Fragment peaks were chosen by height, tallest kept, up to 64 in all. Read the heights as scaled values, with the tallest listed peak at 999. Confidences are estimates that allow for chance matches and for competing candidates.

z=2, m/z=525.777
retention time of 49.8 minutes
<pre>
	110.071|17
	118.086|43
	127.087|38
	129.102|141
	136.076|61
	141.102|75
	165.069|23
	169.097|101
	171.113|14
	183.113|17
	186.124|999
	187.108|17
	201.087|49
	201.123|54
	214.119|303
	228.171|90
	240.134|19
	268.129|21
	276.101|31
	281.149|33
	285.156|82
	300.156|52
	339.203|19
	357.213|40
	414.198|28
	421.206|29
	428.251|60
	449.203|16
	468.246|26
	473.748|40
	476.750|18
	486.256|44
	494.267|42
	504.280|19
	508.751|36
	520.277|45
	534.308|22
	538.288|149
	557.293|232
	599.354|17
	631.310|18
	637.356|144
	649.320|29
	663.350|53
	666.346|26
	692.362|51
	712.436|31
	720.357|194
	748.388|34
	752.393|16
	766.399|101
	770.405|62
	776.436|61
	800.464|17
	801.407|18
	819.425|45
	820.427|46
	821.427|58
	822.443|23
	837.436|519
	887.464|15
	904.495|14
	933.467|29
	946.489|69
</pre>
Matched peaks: 118.086 is y1 | 281.149 is y2 | 538.288 is y4 | 637.356 is y5 | 766.399 is y6 | 837.436 is y7 | 214.119 is b2 | 285.156 is b3 | 414.198 is b4 | 770.405 is b7 | 933.467 is b8 | 520.277 is y4-H2O | 748.388 is y6-H2O | 819.425 is y7-H2O | 268.129 is b3-NH3 | 752.393 is b7-H2O | 186.124 is a2 | 171.113 is internal-VA | 201.087 is internal-AE | 228.171 is internal-VK | 300.156 is internal-VAE | 339.203 is internal-EVK-H2O | 357.213 is internal-EVK | 421.206 is internal-KEY | 428.251 is internal-AEVK | 486.256 is internal-EVKE | 136.076 is Imm-Y | 820.427 is y7-H2O isotope
Possible sequences:
1) NVAEVKEYV (prob. 99%)
Matched intensity: 65%
Backbone bonds with an ion: 6 of 8
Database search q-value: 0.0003
Protein: Cytochrome P450 2E1 (CYP2E1, P05181)
Location: 238-246
Observed mass: 1049.539 Da

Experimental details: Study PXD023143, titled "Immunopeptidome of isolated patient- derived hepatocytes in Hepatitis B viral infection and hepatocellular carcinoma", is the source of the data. The sample was taken from Homo sapiens. Recorded for this sample: extract: HLA-I bound peptides (immunoprecipitation). These are peptides measured without any protease digest. Instrument: Orbitrap Fusion Lumos (fragmentation by HCD).